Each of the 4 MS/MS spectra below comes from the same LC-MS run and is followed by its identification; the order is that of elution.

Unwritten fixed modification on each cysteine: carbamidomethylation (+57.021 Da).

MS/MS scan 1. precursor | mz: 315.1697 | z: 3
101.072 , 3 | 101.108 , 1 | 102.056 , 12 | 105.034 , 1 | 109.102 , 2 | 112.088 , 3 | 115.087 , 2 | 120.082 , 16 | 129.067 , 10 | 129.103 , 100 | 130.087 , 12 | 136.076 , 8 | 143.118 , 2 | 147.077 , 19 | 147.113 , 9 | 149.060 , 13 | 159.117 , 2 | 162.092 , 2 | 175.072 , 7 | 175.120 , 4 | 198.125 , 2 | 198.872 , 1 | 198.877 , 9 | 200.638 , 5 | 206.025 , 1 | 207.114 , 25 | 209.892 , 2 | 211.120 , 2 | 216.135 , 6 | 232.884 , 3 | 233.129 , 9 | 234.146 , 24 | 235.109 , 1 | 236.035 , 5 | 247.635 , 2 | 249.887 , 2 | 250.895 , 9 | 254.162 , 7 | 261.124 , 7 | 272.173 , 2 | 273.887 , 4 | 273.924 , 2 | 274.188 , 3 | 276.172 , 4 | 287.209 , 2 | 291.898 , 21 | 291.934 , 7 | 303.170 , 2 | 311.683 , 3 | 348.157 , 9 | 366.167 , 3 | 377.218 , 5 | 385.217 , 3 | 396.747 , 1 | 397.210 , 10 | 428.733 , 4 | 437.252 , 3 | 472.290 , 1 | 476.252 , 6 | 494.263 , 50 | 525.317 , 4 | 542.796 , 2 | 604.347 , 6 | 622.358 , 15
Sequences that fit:
  SSFKPYSK (very strong, 99%)
Chemical formula: C44H66N10O13
Measured neutral mass: 942.487 Da
Stretches of unproven order: none
Explained peaks: [(101.108, "imm(K)"), (120.082, "imm(F)"), (129.103, "y1-H2O"), (130.087, "y1-NH3"), (136.076, "imm(Y)"), (147.077, "a2"), (147.113, "y1"), (175.072, "b2"), (216.135, "y2-H2O"), (234.146, "y2"), (247.635, "y4++"), (303.170, "y5-NH3++"), (311.683, "y5++"), (348.157, "PYS internal"), (385.217, "y6++"), (397.210, "y3"), (428.733, "y7++"), (476.252, "y4-H2O"), (494.263, "y4"), (604.347, "y5-H2O"), (622.358, "y5")]

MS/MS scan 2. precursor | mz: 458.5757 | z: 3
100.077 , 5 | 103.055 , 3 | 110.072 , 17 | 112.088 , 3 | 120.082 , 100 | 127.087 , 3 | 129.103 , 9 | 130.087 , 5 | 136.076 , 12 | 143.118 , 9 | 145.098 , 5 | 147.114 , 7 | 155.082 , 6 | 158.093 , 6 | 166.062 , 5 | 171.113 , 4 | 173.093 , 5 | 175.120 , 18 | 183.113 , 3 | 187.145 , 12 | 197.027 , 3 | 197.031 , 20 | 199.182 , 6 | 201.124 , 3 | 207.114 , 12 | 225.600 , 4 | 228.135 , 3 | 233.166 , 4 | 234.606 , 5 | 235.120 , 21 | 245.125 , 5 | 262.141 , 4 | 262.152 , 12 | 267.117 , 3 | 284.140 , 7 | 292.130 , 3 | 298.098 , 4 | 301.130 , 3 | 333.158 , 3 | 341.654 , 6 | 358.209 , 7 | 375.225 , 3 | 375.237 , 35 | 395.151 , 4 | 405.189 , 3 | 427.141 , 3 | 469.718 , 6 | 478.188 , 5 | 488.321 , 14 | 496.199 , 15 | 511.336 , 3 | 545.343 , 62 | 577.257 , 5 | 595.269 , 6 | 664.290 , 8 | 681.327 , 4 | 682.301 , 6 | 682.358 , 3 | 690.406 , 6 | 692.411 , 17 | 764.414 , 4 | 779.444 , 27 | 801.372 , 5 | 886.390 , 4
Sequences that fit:
  PHCTVSFGLLSR (very strong, 99%)
Chemical formula: C60H96N18O17S
Protein match: WD repeat-containing protein 7 (WDR7, Q9Y4E6)
Residues: 829-840
Measured neutral mass: 1372.705 Da
Stretches of unproven order: P1-H2
Explained peaks: [(110.072, "imm(H)"), (112.088, "imm(R-NH3)"), (120.082, "imm(F)"), (143.118, "GL-CO internal"), (158.093, "y1-NH3"), (171.113, "GL internal"), (175.120, "y1"), (183.113, "TV-H2O internal"), (201.124, "TV internal"), (235.120, "b2"), (245.125, "y2-NH3"), (262.152, "y2"), (292.130, "SFG internal"), (298.098, "HC internal"), (341.654, "b6++"), (358.209, "y3-NH3"), (375.237, "y3"), (395.151, "b3"), (478.188, "b4-H2O"), (488.321, "y4"), (496.199, "b4"), (545.343, "y5"), (577.257, "b5-H2O"), (595.269, "b5"), (664.290, "b6-H2O"), (682.301, "b6"), (692.411, "y6"), (779.444, "y7"), (886.390, "b8")]

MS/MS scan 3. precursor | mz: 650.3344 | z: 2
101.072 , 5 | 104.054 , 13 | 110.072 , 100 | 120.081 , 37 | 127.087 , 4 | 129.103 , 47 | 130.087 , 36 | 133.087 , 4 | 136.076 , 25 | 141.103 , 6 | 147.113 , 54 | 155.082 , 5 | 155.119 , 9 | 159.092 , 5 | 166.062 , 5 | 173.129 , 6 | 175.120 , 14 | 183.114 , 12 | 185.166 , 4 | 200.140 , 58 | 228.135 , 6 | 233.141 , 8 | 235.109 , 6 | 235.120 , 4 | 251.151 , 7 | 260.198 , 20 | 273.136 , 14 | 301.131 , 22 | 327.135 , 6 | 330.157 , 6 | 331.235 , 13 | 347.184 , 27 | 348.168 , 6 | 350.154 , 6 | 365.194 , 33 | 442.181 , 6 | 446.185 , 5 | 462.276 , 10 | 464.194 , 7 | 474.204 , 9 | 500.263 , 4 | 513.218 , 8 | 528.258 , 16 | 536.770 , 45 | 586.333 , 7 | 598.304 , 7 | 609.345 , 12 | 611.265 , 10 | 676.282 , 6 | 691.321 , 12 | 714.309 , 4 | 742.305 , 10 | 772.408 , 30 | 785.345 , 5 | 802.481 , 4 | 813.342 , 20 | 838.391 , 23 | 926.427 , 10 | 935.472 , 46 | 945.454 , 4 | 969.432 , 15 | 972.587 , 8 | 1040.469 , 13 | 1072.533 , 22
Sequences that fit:
  NIHYYFMALK (very strong, 99%)
Chemical formula: C63H90N14O14S
Protein match: Histone-lysine N-methyltransferase SETD2 (SETD2, Q9BYW2)
Residues: 1601-1610
Measured neutral mass: 1298.654 Da
Stretches of unproven order: N1-I2
Explained peaks: [(104.054, "imm(M)"), (110.072, "imm(H)"), (120.081, "imm(F)"), (129.103, "y1-H2O"), (130.087, "y1-NH3"), (136.076, "imm(Y)"), (147.113, "y1"), (200.140, "a2"), (228.135, "b2"), (251.151, "IH internal"), (260.198, "y2"), (273.136, "HY-CO internal"), (301.131, "HY internal"), (327.135, "YY internal"), (331.235, "y3"), (347.184, "b3-H2O"), (348.168, "b3-NH3"), (350.154, "FMA internal"), (365.194, "b3"), (442.181, "YFM internal"), (462.276, "y4"), (464.194, "HYY internal"), (474.204, "YYF internal"), (500.263, "a4"), (513.218, "YFMA internal"), (528.258, "b4"), (536.770, "y8++"), (609.345, "y5"), (611.265, "HYYF internal"), (691.321, "b5"), (772.408, "y6"), (838.391, "b6"), (935.472, "y7"), (969.432, "b7"), (1040.469, "b8"), (1072.533, "y8")]

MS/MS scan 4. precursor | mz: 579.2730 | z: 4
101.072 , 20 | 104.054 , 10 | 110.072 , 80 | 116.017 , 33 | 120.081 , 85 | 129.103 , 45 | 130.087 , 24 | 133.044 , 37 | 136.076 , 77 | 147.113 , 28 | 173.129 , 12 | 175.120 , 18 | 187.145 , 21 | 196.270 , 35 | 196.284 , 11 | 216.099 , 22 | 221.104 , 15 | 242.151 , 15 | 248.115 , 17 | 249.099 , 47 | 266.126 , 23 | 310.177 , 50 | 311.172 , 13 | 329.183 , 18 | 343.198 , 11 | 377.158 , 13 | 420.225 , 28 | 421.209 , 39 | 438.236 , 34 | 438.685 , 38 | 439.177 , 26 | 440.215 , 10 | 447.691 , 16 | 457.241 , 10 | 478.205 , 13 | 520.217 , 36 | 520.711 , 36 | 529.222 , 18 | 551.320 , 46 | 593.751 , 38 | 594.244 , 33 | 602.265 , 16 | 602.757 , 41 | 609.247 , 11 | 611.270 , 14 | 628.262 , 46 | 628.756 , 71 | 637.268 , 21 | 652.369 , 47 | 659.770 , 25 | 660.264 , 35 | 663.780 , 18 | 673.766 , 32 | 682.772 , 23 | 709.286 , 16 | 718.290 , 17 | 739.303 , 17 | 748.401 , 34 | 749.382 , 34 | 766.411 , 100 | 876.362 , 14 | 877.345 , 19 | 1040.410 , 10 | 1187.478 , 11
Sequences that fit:
  QHQTMMHYFCALNTLQYK (very strong, 99%)
Chemical formula: C102H152N28O28S3
Protein match: DCC-interacting protein 13-alpha (APPL1, Q9UKG1)
Residues: 174-191
Measured neutral mass: 2313.063 Da
Stretches of unproven order: Q1-H2, Q3-H7
Explained peaks: [(101.072, "a1"), (104.054, "imm(M)"), (110.072, "imm(H)"), (120.081, "imm(F)"), (129.103, "y1-H2O"), (130.087, "y1-NH3"), (133.044, "imm(C(cam))"), (136.076, "imm(Y)"), (147.113, "y1"), (216.099, "NT internal"), (242.151, "LQ internal"), (249.099, "b2-NH3"), (266.126, "b2"), (310.177, "y2"), (311.172, "LNT-H2O internal"), (329.183, "LNT internal"), (343.198, "TLQ internal"), (377.158, "b3-NH3"), (420.225, "y3-H2O"), (421.209, "y3-NH3"), (438.236, "y3"), (438.685, "b7-H2O++"), (439.177, "b7-NH3++"), (447.691, "b7++"), (457.241, "NTLQ internal"), (478.205, "b4-NH3"), (520.217, "b8-H2O++"), (520.711, "b8-NH3++"), (529.222, "b8++"), (551.320, "y4"), (593.751, "b9-H2O++"), (594.244, "b9-NH3++"), (602.757, "b9++"), (609.247, "b5-NH3"), (652.369, "y5"), (673.766, "b10-H2O++"), (682.772, "b10++"), (709.286, "b11-H2O++"), (718.290, "b11++"), (739.303, "b6-H2O"), (748.401, "y6-H2O"), (749.382, "y6-NH3"), (766.411, "y6"), (876.362, "b7-H2O"), (877.345, "b7-NH3"), (1040.410, "b8-NH3"), (1187.478, "b9-NH3")]

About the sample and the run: The sample was taken from Homo sapiens. Peptides were generated by digestion with trypsin. Fragmentation | HCD.